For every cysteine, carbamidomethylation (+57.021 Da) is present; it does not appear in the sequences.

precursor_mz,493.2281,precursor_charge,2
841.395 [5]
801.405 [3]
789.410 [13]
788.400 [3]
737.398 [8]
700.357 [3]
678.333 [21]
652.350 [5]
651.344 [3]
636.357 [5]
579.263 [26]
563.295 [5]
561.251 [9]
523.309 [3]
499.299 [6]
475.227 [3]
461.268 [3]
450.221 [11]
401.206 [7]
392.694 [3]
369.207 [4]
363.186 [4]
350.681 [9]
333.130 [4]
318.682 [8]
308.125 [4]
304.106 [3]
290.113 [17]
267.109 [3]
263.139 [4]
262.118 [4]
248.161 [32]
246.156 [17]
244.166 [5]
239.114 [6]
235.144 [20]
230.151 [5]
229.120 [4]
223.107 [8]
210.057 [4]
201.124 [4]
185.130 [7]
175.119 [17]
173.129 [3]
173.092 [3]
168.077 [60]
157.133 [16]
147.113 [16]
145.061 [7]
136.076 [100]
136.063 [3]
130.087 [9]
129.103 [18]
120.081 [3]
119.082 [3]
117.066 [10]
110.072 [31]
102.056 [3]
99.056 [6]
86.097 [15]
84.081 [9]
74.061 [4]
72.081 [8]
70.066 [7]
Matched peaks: 136.076 is immonium Y, 248.161 is y2+, 579.263 is y5+, 678.333 is y6+, 235.144 is YV-CO internal, 129.103 is y1-H2O+, 290.113 is b3-H2O+, 147.113 is y1+, 450.221 is y4+, 117.066 is a2+, 84.081 is immonium K-NH3, 561.251 is y5-H2O+, 130.087 is y1-NH3+, 72.081 is immonium V, 145.061 is b2+, 230.151 is y2-H2O+, 841.395 is y7+, 74.061 is immonium T, 229.120 is VE internal, 308.125 is b3+, 263.139 is YV internal, 363.186 is y3+, 201.124 is VE-CO internal, 102.056 is immonium E
Putative IDs:
#1 GSYVESDTK (0.99)
Modified residues: none
Share of listed intensity explained: 52%
Bonds covered: 7 of 8
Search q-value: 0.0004
Protein match: Cleft lip and palate transmembrane protein 1 homolog (C36B7.6, Q966P8)
Location: 431-439
Neutral mass: 984.442 Da
Residues the ladder does not order: G1-S2

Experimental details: The study covers Caenorhabditis elegans and Homo sapiens. Protease used: trypsin. Precursors were fragmented using HCD; instrument: Q Exactive HF.